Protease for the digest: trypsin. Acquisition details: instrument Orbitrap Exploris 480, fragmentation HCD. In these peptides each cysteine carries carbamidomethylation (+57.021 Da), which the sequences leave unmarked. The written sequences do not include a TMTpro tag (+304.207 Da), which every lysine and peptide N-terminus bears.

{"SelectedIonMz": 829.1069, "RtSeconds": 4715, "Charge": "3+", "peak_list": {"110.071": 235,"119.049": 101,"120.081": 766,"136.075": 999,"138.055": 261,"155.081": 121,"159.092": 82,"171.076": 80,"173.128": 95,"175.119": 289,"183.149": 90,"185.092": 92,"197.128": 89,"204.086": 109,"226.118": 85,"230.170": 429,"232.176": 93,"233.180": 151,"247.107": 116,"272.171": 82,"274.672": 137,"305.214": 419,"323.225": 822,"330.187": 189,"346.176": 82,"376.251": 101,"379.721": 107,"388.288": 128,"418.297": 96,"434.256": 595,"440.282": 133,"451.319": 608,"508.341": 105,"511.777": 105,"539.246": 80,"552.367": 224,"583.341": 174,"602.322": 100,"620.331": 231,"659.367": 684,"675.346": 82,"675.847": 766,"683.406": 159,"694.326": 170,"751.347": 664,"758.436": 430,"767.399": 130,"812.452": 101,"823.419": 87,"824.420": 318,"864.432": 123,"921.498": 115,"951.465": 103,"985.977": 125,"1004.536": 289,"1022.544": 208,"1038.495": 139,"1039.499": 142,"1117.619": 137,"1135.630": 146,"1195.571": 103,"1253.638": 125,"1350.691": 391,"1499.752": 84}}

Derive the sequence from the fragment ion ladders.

Taking the precursor at m/z 829.1069 with its charge of 3+, we get a neutral mass of 2484.299 Da.

y series, reading in from the C-terminus, initial value water plus a proton (19.018):
y1 451.319: +432.301 = K(+304.21)
y2 552.367: +101.048 = T
y3 683.406: +131.039 = M
y4 812.452: +129.046 = E
y(n) 1253.638: +441.186 = an open gap
y(n) 1350.691: +97.053 = P
Subtracting the last y ion from MH+: 1134.62 = an open gap

b ladder, read from the N-terminal end, beginning with a proton (1.007):
b1 434.256: +433.249 = E with the terminal +304.21
b3 659.367: +225.111 = a gap that may be P + Q (this step gives no order)
b4 758.436: +99.069 = V
b5 921.498: +163.062 = Y
b6 1022.544: +101.046 = T
b7 1135.630: +113.086 = L/I

Putting the steps together: E<225.111>VYTLP<441.186>EMTK. This is not a full sequence. L = Leu or Ile.

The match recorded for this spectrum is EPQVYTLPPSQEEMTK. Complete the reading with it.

225.111 Da is PQ, whose residues add up to 225.111.
441.186 Da is PSQE, whose residues add up to 441.186.
Peptide mass: 2484.307 Da (calculated).

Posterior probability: 99%
Matched peaks:
136.075,imm Y
185.092,internal-PS
226.118,internal-PQ
305.214,intact tag
434.256,b1
451.319,y1
539.246,internal-PPSQE
552.367,y2
659.367,b3
675.847,y9(2+)
683.406,y3
758.436,b4
812.452,y4
921.498,b5
1004.536,b6-H2O
1022.544,b6
1117.619,b7-H2O
1135.630,b7
1253.638,y8
1350.691,y9